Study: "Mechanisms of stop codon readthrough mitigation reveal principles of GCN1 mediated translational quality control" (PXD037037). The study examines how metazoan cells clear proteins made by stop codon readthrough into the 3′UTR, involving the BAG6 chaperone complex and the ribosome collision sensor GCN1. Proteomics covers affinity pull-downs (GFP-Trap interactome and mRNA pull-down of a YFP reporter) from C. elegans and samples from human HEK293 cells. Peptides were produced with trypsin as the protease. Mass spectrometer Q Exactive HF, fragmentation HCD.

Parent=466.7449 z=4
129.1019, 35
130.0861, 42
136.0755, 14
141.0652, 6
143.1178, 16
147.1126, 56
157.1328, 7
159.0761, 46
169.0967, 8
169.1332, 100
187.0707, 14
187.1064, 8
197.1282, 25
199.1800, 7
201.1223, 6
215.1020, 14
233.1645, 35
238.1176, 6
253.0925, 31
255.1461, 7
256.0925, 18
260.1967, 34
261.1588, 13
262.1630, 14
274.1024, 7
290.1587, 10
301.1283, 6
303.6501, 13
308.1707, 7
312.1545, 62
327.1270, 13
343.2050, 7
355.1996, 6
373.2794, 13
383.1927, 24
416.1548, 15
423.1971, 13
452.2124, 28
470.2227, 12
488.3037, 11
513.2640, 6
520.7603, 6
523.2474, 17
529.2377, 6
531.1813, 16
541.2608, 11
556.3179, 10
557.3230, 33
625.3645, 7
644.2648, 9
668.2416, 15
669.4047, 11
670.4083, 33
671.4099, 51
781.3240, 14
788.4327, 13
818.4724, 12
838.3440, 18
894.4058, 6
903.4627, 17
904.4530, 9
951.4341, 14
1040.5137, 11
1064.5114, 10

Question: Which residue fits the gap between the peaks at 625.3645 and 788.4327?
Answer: Peak-to-peak difference 163.0682; matches tyrosine (Y), residue mass 163.0633.

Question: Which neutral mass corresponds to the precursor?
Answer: First m/z − 1.00728, then × 4: 1862.950 Da.

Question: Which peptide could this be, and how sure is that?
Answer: PVDASALGLHDYHDIIK (99%)

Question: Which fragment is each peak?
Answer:
mz,ion
129.10,y1-H2O
130.09,y1-NH3
136.08,immonium Y
141.07,AS-H2O internal
147.11,y1
159.08,AS internal
169.13,a2
187.07,DA internal
187.11,VD-CO internal
197.13,b2
215.10,VD internal
253.09,HD internal
256.09,DAS-H2O internal
260.20,y2
274.10,DAS internal
301.13,YH internal
308.17,GLH internal
312.15,b3
355.20,a4
373.28,y3
383.19,b4
416.15,HDY internal
423.20,GLHD internal
452.21,b5-H2O
470.22,b5
488.30,y4
513.26,a6
520.76,y8++
523.25,b6-H2O
529.24,LHDY internal
531.18,DYHD internal
541.26,b6
625.36,y5
788.43,y6
903.46,y7
1040.51,y8

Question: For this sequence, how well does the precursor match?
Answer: The error is -1.2 ppm relative to the theoretical m/z of 466.7454.

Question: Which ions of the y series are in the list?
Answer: y1, y2, y3, y4, y5, y6, y7 and y8.

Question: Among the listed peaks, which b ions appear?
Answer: b2, b3, b4, b5 and b6.